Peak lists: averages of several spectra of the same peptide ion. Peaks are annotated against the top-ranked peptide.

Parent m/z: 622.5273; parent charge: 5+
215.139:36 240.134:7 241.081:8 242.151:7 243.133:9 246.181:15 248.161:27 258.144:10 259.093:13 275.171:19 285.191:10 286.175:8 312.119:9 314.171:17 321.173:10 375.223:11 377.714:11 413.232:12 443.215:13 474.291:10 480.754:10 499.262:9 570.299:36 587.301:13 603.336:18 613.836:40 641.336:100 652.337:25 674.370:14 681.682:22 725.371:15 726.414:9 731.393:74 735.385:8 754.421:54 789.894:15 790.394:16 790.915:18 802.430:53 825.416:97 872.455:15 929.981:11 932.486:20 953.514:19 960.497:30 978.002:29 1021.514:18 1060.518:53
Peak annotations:
248.161,y2 +TK
735.385,y7
960.497,y9 +PQ
480.754,y9²⁺
790.915,y15²⁺
872.455,y16²⁺ +Y
681.682,y19³⁺ +SPN[+0.9840]
499.262,b4
570.299,b5 +A
641.336,b6 +A
321.173,b6²⁺
754.421,b7 +L
377.714,b7²⁺
413.232,b8²⁺ +A
953.514,b10 +AG
725.371,y14-H2O²⁺
240.134,int(GIS-H2O)
242.151,int(AGI)
258.144,int(GIS)
Peptide candidates:
* RLDNAALAAGISPN[+0.9840]YINAHGKPQSISAETK, 0.85
Modified residues: deamidation on N14
Calculated mass: 3107.6000 Da
Share of listed intensity explained: 38%
Backbone bonds with an ion: 12 of 29
Protein's organism: Escherichia coli

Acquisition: The sample was taken from Escherichia coli. Note that fragmentation was by HCD.